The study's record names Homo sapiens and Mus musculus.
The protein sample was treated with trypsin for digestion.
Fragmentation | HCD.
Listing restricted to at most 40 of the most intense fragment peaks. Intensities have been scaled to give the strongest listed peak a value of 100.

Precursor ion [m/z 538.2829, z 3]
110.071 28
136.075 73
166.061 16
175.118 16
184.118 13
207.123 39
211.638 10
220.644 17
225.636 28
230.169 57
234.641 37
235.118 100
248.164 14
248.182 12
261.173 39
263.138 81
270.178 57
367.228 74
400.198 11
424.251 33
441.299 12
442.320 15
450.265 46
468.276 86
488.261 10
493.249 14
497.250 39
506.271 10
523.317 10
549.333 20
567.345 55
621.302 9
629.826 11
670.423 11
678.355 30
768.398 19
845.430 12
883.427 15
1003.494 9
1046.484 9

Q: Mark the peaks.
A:
110.071: immonium H
136.075: immonium Y
184.118: b(1)++
207.123: internal PH-CO
225.636: b(2)-H2O++
230.169: tag ion
234.641: b(2)++
235.118: internal PH
263.138: y(2)
367.228: b(1)
400.198: y(3)
450.265: b(2)-H2O
468.276: b(2)
493.249: b(7)-H2O++
497.250: y(4)
549.333: b(3)-H2O
567.345: b(3)
768.398: y(7)
845.430: b(5)
883.427: y(8)
1003.494: b(7)
1046.484: y(9)

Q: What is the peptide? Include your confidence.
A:
  [+229.1629]-HTVYDGTLPHPF [99%]

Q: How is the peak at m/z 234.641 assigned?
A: At m/z 234.641 the ion is b(2)++, which denotes the first 2 residues (HT), charge 2+.

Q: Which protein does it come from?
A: Low-density lipoprotein receptor-related protein 2 (Lrp2, A2ARV4, Mus musculus), residues 3402 to 3413.

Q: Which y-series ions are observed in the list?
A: y2, y3, y4, y7, y8 and y9.